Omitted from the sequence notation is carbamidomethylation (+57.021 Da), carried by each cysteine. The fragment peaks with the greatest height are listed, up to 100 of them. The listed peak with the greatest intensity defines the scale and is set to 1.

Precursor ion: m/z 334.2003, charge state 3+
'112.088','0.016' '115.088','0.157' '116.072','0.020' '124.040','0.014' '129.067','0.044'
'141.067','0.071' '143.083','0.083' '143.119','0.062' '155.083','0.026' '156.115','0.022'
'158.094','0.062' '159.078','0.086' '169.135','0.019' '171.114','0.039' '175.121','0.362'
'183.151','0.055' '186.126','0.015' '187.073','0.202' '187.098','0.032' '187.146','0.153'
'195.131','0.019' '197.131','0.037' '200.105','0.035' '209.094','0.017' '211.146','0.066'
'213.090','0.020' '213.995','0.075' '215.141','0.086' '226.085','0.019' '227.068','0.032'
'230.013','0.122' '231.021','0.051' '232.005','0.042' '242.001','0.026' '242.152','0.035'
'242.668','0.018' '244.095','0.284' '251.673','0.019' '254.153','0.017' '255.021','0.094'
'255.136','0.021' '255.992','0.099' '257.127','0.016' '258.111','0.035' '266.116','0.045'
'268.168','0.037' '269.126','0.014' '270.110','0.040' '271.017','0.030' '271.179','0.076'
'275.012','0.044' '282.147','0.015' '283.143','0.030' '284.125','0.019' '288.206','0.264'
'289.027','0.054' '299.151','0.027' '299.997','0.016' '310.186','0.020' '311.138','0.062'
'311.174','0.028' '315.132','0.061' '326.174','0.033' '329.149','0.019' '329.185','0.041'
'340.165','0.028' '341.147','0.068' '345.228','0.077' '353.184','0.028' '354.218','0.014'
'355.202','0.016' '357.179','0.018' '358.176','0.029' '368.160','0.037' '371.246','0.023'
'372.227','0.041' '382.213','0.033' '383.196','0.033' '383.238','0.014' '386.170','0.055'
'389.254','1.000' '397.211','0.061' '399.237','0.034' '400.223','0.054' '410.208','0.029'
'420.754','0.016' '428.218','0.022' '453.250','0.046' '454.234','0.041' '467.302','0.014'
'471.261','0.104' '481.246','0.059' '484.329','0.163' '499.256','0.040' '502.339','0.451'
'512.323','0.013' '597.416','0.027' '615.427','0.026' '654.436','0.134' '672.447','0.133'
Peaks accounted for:
R-17 immonium	112.09
a2	115.09
AG internal	129.07
b2	143.08
GL-28 internal	143.12
y1-17	158.09
GE-28 internal	159.08
GL internal	171.11
y1	175.12
y3-18^2+	186.13
GE internal	187.07
LT-28 internal	187.15
y3^2+	195.13
LT-18 internal	197.13
b3	200.11
LT internal	215.14
GEG-18 internal	226.09
y4-18^2+	242.67
GEG internal	244.10
y4^2+	251.67
AGE internal	258.11
y2-17	271.18
y2	288.21
b4-18	311.14
AGEG internal	315.13
b4	329.15
GEGL internal	357.18
a5	358.18
b5-18	368.16
y3-18	371.25
y3-17	372.23
b5	386.17
y3	389.25
y8-18^2+	420.75
a6	471.26
b6-18	481.25
y4-18	484.33
b6	499.26
y4	502.34
y5-18	597.42
y5	615.43
y6-18	654.44
y6	672.45
Call: AAGEGLLTLR, high
Formula: C43H77N13O14
Calculated monoisotopic mass: 999.5713 Da
Matched intensity: 69%
Bonds covered: 8 of 9
From protein: Epidermal growth factor receptor kinase substrate 8-like protein 1 (EPS8L1, Q8TE68)
Protein positions: 298-307
Precursor neutral mass: 999.579 Da
Stretches of unproven order: none

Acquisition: The biological material was derived from Homo sapiens. The sample was digested using trypsin. The fragmentation method was HCD.